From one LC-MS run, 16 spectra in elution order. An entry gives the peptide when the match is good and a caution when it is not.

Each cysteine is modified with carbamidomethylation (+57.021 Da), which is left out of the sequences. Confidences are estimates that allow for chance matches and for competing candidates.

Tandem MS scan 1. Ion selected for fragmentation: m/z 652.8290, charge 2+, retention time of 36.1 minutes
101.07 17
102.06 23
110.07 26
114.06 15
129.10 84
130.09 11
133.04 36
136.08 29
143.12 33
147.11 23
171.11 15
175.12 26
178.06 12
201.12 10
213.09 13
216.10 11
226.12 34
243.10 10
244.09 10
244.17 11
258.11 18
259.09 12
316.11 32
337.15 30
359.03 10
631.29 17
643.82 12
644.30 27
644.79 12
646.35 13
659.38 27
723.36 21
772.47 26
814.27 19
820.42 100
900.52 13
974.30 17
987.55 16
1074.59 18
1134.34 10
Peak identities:
- 147.11: y1 +K
- 723.36: y6
- 820.42: y7 +P
- 114.06: b1 +(ac)-A
- 243.10: b2 +E
- 129.10: y1-H2O
- 130.09: y1-NH3
- 643.82: precursor-H2O²⁺
- 101.07: Imm-Q
- 102.06: Imm-E
- 136.08: Imm-Y
Possible identities: {"(ac)-AENKPPQSTYK": "firm"}
Modifications: acetylation on the N-terminus; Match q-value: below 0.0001

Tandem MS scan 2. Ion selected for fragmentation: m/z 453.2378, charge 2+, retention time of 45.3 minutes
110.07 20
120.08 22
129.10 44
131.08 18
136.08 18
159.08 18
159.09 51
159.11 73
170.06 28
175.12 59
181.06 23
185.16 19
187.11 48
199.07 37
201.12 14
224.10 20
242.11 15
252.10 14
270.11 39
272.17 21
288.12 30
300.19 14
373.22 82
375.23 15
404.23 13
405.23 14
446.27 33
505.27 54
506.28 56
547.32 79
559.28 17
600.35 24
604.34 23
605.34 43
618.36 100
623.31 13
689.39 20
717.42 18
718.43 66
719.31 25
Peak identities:
- 175.12: y1 +R
- 375.23: y3 +TV
- 446.27: y4 +A
- 547.32: y5 +T
- 618.36: y6 +A
- 689.39: y7 +A
- 288.12: b3 +(ac)-SSA
- 600.35: y6-H2O
- 199.07: b2-H2O
- 270.11: b3-H2O
Possible identities: {"(ac)-SSAATATVR": "firm"}
Modifications: acetylation on the N-terminus; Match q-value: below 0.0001
Likely also present: SVLVTGATR (2+), giving b2 187.11, b3 300.19, y4 404.23, y5 505.27, y6 604.34, y7 717.42

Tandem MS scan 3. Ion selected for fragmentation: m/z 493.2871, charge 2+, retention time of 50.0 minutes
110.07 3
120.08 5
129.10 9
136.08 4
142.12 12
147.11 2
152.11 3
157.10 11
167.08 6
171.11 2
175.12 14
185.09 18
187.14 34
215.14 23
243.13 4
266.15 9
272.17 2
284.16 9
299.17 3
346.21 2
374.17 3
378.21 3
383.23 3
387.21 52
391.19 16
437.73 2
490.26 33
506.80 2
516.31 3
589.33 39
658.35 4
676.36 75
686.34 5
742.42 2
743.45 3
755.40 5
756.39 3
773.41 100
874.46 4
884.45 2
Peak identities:
- 147.11: y1 +K
- 346.21: y3 +QA
- 516.31: y5 +AV
- 743.45: y7 +NI
- 243.13: b2 +IE
- 129.10: y1-H2O
- 215.14: a2
Possible identities: {"IENIAVQAK": "good"}
Modifications: none; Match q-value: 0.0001

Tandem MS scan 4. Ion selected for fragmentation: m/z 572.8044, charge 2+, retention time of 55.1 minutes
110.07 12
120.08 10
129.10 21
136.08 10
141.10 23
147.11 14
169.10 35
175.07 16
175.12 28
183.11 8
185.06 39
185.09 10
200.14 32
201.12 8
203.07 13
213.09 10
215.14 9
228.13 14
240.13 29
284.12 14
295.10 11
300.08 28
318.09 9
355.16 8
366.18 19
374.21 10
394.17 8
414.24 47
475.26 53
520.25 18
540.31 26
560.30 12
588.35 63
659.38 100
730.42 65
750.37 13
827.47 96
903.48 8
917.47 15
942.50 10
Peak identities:
- 147.11: y1 +K
- 917.47: y9
- 228.13: b2 +NL
- 129.10: y1-H2O
- 200.14: a2
Possible identities: {"NLDLNNGAVSK": "tentative"}

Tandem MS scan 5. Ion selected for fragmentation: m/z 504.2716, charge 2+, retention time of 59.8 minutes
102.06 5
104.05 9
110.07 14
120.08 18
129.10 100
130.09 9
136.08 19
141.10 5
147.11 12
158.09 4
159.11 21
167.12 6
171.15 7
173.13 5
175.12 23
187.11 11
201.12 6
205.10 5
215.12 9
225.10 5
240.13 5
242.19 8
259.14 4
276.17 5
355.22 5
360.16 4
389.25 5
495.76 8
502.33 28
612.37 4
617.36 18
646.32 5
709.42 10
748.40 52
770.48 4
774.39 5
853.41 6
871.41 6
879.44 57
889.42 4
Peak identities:
- 175.12: y1 +R
- 276.17: y2 +T
- 389.25: y3 +I
- 502.33: y4 +I
- 617.36: y5 +D
- 748.40: y6 +M
- 879.44: y7 +M
- 158.09: y1-NH3
- 259.14: y2-NH3
- 495.76: precursor-NH3²⁺
- 360.16: internal MDI
- 104.05: Imm-M
Possible identities: {"KMMDIITR": "firm"}
Modifications: none; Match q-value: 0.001

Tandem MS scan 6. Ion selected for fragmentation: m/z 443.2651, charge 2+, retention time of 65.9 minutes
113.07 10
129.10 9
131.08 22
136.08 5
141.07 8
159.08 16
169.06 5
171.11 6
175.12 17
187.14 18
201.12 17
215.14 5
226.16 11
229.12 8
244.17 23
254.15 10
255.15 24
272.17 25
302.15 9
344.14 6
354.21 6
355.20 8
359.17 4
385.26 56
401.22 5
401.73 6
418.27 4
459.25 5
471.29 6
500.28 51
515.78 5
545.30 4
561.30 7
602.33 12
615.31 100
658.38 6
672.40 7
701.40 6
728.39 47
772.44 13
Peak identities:
- 244.17: y2 +PK
- 471.29: y4 +VQ
- 602.33: y5 +M
- 772.44: y7 +GL
- 171.11: b2 +IG
- 129.10: y1-H2O
- 226.16: y2-H2O
- 354.21: y3-H2O
- 355.20: y3-NH3
Possible identities: {"IGLMVQPK": "good"}
Modifications: none; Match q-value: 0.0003

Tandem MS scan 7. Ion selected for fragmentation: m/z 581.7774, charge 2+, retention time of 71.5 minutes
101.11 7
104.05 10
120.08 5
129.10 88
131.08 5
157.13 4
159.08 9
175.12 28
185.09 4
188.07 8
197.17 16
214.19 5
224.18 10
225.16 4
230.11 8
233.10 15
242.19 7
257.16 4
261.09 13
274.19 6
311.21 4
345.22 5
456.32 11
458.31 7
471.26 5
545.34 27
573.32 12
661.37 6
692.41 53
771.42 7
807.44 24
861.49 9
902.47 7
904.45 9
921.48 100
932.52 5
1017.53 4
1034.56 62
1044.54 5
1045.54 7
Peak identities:
- 456.32: y4
- 771.42: y7 +GEE
- 902.47: y8 +M
- 261.09: b2 +ME
- 129.10: y1-H2O
- 233.10: a2
- 101.11: Imm-K
- 104.05: Imm-M
Possible identities: {"MEMGEEPLVK": "good"}
Modifications: none; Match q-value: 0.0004
Likely also present: KLNDFSLAVR (2+), giving y1 175.12, b2 242.19, y2 274.19, y3 345.22, y4 458.31, b4 471.26, y5 545.34, y6 692.41, y7 807.44, y8 921.48, y9 1034.56

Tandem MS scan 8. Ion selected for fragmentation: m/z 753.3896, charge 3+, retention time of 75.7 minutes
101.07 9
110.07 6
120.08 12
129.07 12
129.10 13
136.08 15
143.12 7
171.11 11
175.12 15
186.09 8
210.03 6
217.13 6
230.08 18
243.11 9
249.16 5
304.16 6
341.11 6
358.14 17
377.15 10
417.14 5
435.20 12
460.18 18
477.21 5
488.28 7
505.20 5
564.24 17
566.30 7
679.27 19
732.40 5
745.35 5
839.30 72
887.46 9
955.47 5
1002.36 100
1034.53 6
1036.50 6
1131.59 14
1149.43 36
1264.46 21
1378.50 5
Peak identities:
- 488.28: y4
- 887.46: y8
- 1034.53: y9 +F
- 1131.59: y10 +P
- 566.30: y10²⁺
- 171.11: b2 +VA
- 955.47: b10
- 129.10: y1-H2O
- 143.12: a2
- 101.07: Imm-Q
- 120.08: Imm-F
Possible identities: {"VAANKGEIGDATPFNDAVNVQK": "good"}
Modifications: none; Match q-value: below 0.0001
Likely also present: GANDFYCDEMER (2+), giving b2 129.07, y1 175.12, b3 243.11, y2 304.16, b4 358.14, y3 435.20, b5 505.20, y4 564.24, y5 679.27, y6 839.30, y7 1002.36, y8 1149.43, y9 1264.46, y10 1378.50

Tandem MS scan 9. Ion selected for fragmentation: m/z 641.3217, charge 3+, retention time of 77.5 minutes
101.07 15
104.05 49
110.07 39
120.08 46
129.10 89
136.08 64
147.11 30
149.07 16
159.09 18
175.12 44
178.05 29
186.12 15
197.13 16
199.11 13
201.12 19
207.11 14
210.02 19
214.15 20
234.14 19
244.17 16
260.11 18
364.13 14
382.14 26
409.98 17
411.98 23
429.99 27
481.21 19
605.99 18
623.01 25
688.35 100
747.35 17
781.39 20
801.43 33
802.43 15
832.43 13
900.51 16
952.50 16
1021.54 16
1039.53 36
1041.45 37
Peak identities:
- 175.12: y1 +R
- 952.50: y8
- 1039.53: y9 +S
- 781.39: y15²⁺
- 260.11: b2 +MQ
- 1041.45: b11
- 1021.54: y9-H2O
- 101.07: Imm-Q
- 104.05: Imm-M
- 110.07: Imm-H
- 136.08: Imm-Y
Possible identities: {"MQTAGVTGHSADYTTILR": "good"}
Modifications: none; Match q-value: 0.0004

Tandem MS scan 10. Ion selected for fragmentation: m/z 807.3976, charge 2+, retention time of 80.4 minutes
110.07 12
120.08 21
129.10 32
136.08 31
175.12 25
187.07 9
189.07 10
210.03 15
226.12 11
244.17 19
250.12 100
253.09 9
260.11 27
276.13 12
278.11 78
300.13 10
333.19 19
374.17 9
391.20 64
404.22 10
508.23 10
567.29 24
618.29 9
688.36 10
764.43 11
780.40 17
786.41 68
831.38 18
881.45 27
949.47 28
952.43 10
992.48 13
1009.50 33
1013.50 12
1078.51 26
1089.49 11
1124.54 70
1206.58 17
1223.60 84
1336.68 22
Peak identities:
- 175.12: y1 +R
- 333.19: y3 +SA
- 404.22: y4 +A
- 567.29: y5 +Y
- 780.40: y7 +NV
- 881.45: y8 +T
- 1009.50: y9 +Q
- 1124.54: y10 +D
- 1223.60: y11 +V
- 1336.68: y12 +I
- 278.11: b2 +NY
- 391.20: b3 +I
- 992.48: y9-NH3
- 1206.58: y11-NH3
- 374.17: b3-NH3
- 250.12: a2
- 136.08: Imm-Y
Possible identities: {"NYIVDQTNVYASAR": "firm"}
Modifications: none; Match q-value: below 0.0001
Likely also present: MGAFQEYPQVESAR (2+), giving b2 189.07, b3 260.11, y7 786.41, y8 949.47, y9 1078.51

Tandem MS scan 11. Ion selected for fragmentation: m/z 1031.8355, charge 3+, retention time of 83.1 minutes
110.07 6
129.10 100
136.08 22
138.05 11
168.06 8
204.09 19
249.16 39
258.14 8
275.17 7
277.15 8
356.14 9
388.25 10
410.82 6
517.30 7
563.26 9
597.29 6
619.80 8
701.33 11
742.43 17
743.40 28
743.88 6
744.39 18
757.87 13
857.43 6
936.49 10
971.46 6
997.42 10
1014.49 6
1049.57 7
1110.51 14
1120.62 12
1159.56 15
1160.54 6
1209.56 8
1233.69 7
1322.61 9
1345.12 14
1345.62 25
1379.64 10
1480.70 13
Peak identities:
- 275.17: y2 +QK
- 388.25: y3 +L
- 517.30: y4 +E
- 743.40: y6 +PE
- 857.43: y7 +N
- 971.46: y8 +N
- 1159.56: y10 +ST
- 1322.61: y11 +Y
- 1379.64: y12 +G
- 1480.70: y13 +T
- 1345.12: y23²⁺
- 277.15: b2 +YI
- 701.33: b11²⁺
- 757.87: b12²⁺ +L
- 129.10: y1-H2O
- 258.14: y2-NH3
- 1110.51: b19-NH3²⁺
- 249.16: a2
- 356.14: internal PEE
- 597.29: internal PEELQ
- 110.07: Imm-H
- 136.08: Imm-Y
- 1345.62: y23²⁺ iso1
Possible identities: {"YIKPVCQPYHDLVTGYSTNNPEELQK": "firm"}
Modifications: only the fixed ones; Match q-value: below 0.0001

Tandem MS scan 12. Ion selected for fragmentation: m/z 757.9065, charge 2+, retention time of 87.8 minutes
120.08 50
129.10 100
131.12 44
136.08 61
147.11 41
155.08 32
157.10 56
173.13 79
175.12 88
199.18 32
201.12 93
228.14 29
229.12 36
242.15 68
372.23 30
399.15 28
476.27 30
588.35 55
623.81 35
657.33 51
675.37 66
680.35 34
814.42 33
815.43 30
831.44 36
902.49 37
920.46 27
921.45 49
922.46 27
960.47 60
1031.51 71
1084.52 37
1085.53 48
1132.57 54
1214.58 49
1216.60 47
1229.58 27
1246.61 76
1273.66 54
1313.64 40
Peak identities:
- 147.11: y1 +K
- 476.27: y4 +SEL
- 675.37: y6 +AQ
- 902.49: y8 +NI
- 1273.66: y11 +EEL
- 242.15: b2 +LQ
- 129.10: y1-H2O
Possible identities: {"LQEELNIAQSELK": "good"}
Modifications: none; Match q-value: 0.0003

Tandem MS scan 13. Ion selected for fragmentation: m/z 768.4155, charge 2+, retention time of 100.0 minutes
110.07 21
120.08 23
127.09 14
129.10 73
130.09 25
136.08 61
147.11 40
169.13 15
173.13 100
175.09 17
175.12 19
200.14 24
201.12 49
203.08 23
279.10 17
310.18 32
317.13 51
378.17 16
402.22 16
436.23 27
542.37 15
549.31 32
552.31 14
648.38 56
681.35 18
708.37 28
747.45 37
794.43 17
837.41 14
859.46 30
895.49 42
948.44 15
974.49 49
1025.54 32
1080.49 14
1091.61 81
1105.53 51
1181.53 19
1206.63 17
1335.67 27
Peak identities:
- 147.11: y1 +K
- 310.18: y2 +Y
- 129.10: y1-H2O
- 130.09: y1-NH3
- 136.08: Imm-Y
Possible identities: {"KLQDSIALLEDYK": "tentative"}
Likely also present: GAHGIIVVYDVTDQESFNNVK (3+), giving b5 436.23, b6 549.31, b7 648.38, y6 708.37, b8 747.45, y7 837.41, b10 1025.54, y9 1080.49

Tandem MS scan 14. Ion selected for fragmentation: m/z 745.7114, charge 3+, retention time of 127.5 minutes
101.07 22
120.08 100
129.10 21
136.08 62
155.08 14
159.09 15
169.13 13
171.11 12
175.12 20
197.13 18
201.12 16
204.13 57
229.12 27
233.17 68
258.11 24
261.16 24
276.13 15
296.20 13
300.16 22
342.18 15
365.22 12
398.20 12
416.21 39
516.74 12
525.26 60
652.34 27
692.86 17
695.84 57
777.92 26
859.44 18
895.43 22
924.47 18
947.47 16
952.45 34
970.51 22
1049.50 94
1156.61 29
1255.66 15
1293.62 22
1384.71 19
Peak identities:
- 175.12: y1 +R
- 652.34: y5
- 895.43: y7 +NE
- 952.45: y8 +G
- 1049.50: y9 +P
- 525.26: y9²⁺
- 1293.62: y11 +PF
- 695.84: y12²⁺ +P
- 229.12: b2 +LD
- 300.16: b3 +A
- 516.74: y9-NH3²⁺
- 201.12: a2
- 155.08: internal PG
- 169.13: internal PV-CO
- 197.13: internal PV
- 296.20: internal PVV
- 342.18: internal PPF
- 120.08: Imm-F
- 136.08: Imm-Y
Possible identities: {"LDAPVVSYPPFPGNESNYLR": "good"}
Modifications: none; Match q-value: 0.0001

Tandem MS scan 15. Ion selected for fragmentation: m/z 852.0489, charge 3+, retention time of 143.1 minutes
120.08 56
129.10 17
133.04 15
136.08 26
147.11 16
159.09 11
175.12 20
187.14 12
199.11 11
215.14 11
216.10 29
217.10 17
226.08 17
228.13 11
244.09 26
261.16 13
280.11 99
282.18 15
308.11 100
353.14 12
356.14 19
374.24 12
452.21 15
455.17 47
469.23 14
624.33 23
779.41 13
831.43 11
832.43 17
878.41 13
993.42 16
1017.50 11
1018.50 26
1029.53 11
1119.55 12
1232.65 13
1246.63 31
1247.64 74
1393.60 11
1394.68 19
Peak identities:
- 175.12: y1 +R
- 993.42: y8
- 1018.50: y18²⁺
- 244.09: b2 +NE
- 226.08: b2-H2O
- 216.10: a2
- 133.04: Imm-C(cam)
- 136.08: Imm-Y
Possible identities: {"NECDPALALLSDYVM(ox)HTSNTMR": "tentative", "NECDPALALLSDYVMHTSNTM(ox)R": "speculative"}

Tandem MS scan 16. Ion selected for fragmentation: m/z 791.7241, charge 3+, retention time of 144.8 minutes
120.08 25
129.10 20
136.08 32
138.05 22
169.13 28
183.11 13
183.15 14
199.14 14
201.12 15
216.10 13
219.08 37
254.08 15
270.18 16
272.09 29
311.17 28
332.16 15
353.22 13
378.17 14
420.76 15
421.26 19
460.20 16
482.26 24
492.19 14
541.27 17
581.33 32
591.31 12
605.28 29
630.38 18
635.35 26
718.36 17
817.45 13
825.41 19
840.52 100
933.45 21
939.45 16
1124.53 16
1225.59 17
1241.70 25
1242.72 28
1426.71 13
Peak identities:
- 591.31: y5
- 825.41: y7 +SF
- 939.45: y8 +N
- 1124.53: y10 +NA
- 1225.59: y11 +T
- 460.20: b5
- 129.10: y1-H2O
- 272.09: b3-H2O
- 541.27: b6-H2O
- 270.18: internal VAV
- 378.17: internal VYD
- 120.08: Imm-F
- 136.08: Imm-Y
Possible identities: {"DSSVAVVVYDITNANSFQQTSK": "good"}
Modifications: none; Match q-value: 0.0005

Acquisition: The sample was sourced from Dreissena rostriformis bugensis. Peptides were produced with trypsin as the protease. Note that the instrument was Q Exactive HF-X.